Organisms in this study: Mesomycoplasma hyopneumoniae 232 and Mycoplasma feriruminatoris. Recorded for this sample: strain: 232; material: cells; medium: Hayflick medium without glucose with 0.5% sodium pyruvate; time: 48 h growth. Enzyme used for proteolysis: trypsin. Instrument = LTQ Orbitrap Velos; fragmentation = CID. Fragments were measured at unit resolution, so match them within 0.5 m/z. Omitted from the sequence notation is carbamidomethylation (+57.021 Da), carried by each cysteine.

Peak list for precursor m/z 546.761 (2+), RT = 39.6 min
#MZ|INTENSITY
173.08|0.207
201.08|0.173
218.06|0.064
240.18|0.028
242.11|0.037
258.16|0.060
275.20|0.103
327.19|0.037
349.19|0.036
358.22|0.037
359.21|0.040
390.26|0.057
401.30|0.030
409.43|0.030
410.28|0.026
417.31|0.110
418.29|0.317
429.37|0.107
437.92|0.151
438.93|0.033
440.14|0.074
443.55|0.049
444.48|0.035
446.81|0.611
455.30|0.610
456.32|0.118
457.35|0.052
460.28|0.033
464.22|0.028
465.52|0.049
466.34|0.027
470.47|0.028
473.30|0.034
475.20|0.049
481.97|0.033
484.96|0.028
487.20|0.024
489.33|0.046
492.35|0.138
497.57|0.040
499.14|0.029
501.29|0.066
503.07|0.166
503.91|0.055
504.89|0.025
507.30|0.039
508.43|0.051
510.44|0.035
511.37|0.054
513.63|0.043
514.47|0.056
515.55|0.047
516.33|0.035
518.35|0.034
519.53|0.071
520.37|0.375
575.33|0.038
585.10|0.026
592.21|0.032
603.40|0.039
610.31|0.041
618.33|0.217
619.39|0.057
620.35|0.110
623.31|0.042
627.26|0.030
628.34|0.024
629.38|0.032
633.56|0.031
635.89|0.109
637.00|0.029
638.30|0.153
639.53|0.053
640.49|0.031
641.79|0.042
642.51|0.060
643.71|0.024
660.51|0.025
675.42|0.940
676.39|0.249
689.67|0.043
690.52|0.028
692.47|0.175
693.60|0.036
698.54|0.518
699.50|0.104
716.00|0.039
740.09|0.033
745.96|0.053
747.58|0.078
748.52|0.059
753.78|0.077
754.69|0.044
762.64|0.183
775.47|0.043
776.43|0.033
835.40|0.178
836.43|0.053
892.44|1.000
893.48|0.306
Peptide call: SLGCGYPGGPK, probability 99%
Calculated monoisotopic mass: 1091.5070 Da
Matched intensity: 53%
Bond coverage: 6 of 10
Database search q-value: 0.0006
Taxon: Mesomycoplasma hyopneumoniae
Measured neutral mass: 1091.507 Da
Ions assigned: a2 at 173.08 | b2 at 201.08 | b3-H2O at 240.18 | b3 at 258.16 | y4 at 358.22 | a4 at 390.26 | b4 or y8++ at 418.29 | y9++ at 446.81 | y5 at 455.30 | y5 iso1 at 456.32 | b5 at 475.20 | y6 at 618.33 | y6 iso1 at 619.39 | b6-H2O at 620.35 | b6 at 638.30 | y7 at 675.42 | y7 iso1 at 676.39 | y8 at 835.40 | y8 iso1 at 836.43 | y9 at 892.44 | y9 iso1 at 893.48